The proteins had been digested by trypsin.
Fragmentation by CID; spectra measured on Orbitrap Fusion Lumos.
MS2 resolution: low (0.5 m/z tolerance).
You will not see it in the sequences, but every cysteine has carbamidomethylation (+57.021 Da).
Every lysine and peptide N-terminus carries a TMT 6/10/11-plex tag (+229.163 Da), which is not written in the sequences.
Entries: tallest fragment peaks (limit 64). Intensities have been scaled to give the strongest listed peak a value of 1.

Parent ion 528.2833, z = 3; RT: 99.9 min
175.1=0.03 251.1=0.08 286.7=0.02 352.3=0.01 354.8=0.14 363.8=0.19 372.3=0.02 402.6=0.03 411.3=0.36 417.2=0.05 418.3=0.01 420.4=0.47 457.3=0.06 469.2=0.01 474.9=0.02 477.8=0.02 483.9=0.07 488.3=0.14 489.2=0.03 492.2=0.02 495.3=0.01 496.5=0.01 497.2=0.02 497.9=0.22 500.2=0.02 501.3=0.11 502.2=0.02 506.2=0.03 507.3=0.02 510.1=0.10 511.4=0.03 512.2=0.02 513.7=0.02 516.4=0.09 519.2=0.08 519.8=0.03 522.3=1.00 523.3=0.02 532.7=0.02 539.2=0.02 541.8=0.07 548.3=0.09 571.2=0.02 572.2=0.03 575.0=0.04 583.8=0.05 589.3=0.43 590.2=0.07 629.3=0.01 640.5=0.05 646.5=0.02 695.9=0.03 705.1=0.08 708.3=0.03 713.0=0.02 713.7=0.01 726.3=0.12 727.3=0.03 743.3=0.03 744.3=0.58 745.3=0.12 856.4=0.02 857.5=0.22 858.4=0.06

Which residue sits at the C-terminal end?
Arginine (R)

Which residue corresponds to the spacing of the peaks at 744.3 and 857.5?
The interval measures 113.2 and matches leucine or isoleucine (L/I), residue mass 113.1.

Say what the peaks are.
{"522.3": "parent-18^3+", "744.3": "b6", "420.4": "y7^2+", "589.3": "y5", "411.3": "y7-18^2+", "497.9": "b8^2+", "857.5": "b7", "363.8": "y6^2+ or b6-18^2+", "354.8": "y6-18^2+", "488.3": "y4", "745.3": "b6 isotope", "726.3": "y6", "501.3": "b3", "548.3": "b9^2+", "705.1": "b12^2+", "251.1": "b3^2+", "541.8": "y10^2+", "590.2": "y5 isotope", "858.4": "b7 isotope", "583.8": "b10^2+", "417.2": "y3", "640.5": "b11^2+", "727.3": "y6 isotope", "175.1": "y1", "506.2": "y9^2+", "489.2": "y4 isotope", "571.2": "y5-18", "502.2": "b3 isotope", "418.3": "y3 isotope"}

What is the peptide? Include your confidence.
  AAEAGDLHTALER: 99%